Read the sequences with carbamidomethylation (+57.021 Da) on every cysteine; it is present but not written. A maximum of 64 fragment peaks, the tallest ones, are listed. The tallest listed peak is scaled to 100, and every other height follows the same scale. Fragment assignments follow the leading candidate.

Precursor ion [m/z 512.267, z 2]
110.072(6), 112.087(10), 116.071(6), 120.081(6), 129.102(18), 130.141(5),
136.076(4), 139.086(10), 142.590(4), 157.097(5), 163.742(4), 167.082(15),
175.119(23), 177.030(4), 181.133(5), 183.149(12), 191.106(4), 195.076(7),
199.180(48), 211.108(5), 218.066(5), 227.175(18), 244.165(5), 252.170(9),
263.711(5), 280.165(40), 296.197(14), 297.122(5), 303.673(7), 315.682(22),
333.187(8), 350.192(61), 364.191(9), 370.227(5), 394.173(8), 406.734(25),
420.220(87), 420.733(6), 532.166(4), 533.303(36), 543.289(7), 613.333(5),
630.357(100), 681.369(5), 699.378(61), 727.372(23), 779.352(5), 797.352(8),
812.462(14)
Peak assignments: nothing assigned
Best candidate: unidentified
Precursor neutral mass: 1022.519 Da

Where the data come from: The sample was obtained from Homo sapiens. Sample conditions: material: cultured cells (cell line). The measurements were made on Q Exactive HF.